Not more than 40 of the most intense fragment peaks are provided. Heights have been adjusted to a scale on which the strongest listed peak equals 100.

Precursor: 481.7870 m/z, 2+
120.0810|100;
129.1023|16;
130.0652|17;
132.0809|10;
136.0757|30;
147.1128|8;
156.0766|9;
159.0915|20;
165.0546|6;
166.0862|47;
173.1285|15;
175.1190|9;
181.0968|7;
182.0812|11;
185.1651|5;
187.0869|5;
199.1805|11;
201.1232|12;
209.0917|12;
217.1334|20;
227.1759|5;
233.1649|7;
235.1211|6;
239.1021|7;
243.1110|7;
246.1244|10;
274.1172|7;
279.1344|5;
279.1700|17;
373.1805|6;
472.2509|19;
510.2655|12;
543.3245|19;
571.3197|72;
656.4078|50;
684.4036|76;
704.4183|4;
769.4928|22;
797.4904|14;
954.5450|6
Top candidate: RSEVVILF (confidence 98%)
Chemical formula: C45H75N11O12
Theoretical neutral mass: 961.5597 Da
Precursor mass error: -0.2 ppm
Intensity explained: 62%
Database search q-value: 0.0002
Source protein: Ferrochelatase, mitochondrial (Fech, P22315)
Position in protein: 252-259
Species: Mus musculus
Peptide ends: one end was not made by the enzyme
Residues the ladder does not order: R1-E3
Assignments:
166.0862  y1
279.1700  y2
373.1805  b3
472.2509  b4
571.3197  b5
684.4036  b6
797.4904  b7
543.3245  a5
656.4078  a6
769.4928  a7
199.1805  int. IL-CO
227.1759  int. IL
120.0810  imm. F

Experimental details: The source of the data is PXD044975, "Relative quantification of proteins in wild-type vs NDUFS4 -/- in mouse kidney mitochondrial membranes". The material is from Mus musculus. Sample conditions: material: kidney mitochondrial membranes; genotype: wild type; health: healthy; time: age 4-5 weeks. The digestion used trypsin. Note that the data were acquired on Q Exactive HF with HCD fragmentation.